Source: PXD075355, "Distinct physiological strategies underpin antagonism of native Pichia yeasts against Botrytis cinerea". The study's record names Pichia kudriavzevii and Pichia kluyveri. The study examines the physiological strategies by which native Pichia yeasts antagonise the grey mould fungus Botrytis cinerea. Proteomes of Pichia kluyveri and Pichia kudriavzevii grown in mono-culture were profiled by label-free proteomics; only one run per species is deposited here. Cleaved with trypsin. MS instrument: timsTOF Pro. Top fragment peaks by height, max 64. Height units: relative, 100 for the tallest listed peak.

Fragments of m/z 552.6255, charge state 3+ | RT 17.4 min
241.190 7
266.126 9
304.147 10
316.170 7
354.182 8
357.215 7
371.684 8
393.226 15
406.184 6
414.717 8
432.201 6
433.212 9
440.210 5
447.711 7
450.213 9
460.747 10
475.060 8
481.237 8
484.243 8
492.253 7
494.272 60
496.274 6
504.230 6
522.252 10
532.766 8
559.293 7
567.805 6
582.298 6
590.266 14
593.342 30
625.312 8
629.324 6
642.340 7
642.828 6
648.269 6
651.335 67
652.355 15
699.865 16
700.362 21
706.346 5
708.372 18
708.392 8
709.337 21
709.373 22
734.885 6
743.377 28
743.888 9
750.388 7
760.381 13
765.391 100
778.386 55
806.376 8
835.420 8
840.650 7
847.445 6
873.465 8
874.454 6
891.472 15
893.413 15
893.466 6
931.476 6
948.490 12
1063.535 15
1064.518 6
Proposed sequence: GISPHQGTIGDVTFAR
Probability correct: 0.99
Other contenders: n/a
Modified residues: none
Precursor mass error: +7.2 ppm
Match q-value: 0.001
From protein: Purine nucleoside permease (BOH78_0094, A0A099P6B4)
Protein positions: 153-168
Taxon: Pichia kudriavzevii
Specificity: one end was not made by the enzyme
Interpreted peaks:
internal HQ: 266.126
y3: 393.226
internal SPHQ: 450.213
b5: 492.253
y4: 494.272
y5: 593.342
y12-NH3 2+: 642.828
y12 2+: 651.335
y13 2+: 699.865
y13 2+ isotope: 700.362
y6: 708.372
y14 2+: 743.377
a8: 750.388
b8-H2O: 760.381
y7: 765.391
b8: 778.386
b9-H2O: 873.465
b9-NH3: 874.454
b9: 891.472
b10-NH3: 931.476
b10: 948.490